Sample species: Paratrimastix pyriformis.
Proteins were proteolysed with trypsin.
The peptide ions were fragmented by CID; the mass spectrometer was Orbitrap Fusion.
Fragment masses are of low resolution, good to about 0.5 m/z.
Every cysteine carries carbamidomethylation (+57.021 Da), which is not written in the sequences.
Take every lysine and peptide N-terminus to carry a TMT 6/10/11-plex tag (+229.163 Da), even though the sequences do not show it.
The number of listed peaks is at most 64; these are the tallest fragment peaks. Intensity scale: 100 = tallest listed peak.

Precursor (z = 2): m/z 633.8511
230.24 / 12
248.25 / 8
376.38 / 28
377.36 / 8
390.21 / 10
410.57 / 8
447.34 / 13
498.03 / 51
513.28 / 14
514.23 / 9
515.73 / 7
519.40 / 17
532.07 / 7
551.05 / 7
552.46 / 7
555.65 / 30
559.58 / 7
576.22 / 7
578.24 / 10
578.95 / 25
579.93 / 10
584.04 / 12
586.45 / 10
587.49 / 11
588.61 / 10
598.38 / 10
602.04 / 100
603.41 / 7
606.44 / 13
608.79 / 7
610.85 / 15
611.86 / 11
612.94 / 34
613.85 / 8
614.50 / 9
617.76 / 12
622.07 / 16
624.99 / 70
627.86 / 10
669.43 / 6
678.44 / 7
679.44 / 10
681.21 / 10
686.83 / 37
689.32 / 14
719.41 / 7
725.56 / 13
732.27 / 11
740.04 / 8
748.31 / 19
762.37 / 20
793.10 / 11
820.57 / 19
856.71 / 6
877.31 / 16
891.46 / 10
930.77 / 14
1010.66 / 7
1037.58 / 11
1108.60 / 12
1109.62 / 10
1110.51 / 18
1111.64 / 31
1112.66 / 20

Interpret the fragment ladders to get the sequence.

Precursor m/z = 633.8511, charge = 2+, neutral mass = 1265.688 Da.

From the C-terminus, the y series, with water plus one proton (19.018) as its origin:
y1 376.38: +357.36 = K(+229.16)
y2 447.34: +70.96 = A
y3 578.24: +130.90 = M
y5 748.31: +170.07 = possibly A + V, or G + L/I
Whole peptide (MH+) minus the last y ion: 518.38 = possibly C(+57.02) + E, after taking off the terminal +229.16

b ions read from the N-terminal end; the starting point is a proton (1.007):
b1 390.21: +389.20 = C(+57.02) with the terminal +229.16
b2 519.40: +129.19 = E
b3 576.22: +56.82 = G
b4 689.32: +113.10 = L/I
b5 820.57: +131.25 = M
b6 891.46: +70.89 = A
The last b ion falls 357.22 short of MH+ minus water, which corresponds to K(+229.16)

The assignment is CEGLMAK, and calculation gives its mass as 1265.688 Da. The steps do not tell L from I, so the letters chosen there are not shown by the ladders.

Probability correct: 98%
Fragment ions:
- y_1+, 376.38
- y_1+ 13C, 377.36
- b_1+, 390.21
- y_2+, 447.34
- b_2+, 519.40
- b_3+, 576.22
- y_3+, 578.24
- parent-H2O++, 624.99
- b_4+, 689.32
- y_5+, 748.31
- b_5+, 820.57
- b_6+, 891.46